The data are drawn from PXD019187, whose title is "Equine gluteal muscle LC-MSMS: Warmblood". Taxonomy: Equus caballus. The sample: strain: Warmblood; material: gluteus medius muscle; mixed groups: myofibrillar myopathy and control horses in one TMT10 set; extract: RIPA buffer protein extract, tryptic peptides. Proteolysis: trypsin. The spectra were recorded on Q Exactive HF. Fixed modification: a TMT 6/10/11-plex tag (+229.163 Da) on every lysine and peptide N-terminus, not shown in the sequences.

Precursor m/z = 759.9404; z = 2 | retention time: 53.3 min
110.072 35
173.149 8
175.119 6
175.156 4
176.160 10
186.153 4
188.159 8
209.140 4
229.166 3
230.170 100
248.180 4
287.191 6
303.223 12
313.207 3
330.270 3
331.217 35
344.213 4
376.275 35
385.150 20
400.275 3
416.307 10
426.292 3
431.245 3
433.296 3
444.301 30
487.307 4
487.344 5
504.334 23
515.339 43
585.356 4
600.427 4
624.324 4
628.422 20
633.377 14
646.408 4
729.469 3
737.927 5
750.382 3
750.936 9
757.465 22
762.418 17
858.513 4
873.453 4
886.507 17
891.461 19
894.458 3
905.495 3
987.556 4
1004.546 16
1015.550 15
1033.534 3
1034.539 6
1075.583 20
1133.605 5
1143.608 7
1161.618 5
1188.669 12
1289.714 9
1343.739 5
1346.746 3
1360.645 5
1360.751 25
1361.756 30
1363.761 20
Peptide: TLALEEEQK
ID confidence: 0.99
Modifications: only the fixed ones; Elemental formula: C61[13C]8H117N13[15N]2O22; Monoisotopic mass: 1517.8707 Da; From protein: Coiled-coil domain containing 13 (CCDC13, A0A3Q2I488); Position in protein: 593-601
Peaks accounted for: 230.170 (intact tag) | 303.223 (a1+) | 331.217 (b1+) | 376.275 (y1+) | 416.307 (a2+) | 426.292 (b2-H2O+) | 444.301 (b2+) | 487.307 (y2-NH3+) | 487.344 (a3+) | 504.334 (y2+) | 515.339 (b3+) | 600.427 (a4+) | 628.422 (b4+) | 633.377 (y3+) | 729.469 (a5+) | 750.936 (prec-H2O++) | 757.465 (b5+) | 762.418 (y4+) | 858.513 (a6+) | 873.453 (y5-H2O+) | 886.507 (b6+) | 891.461 (y5+) | 987.556 (a7+) | 1004.546 (y6+) | 1015.550 (b7+) | 1075.583 (y7+) | 1143.608 (b8+) | 1188.669 (y8+)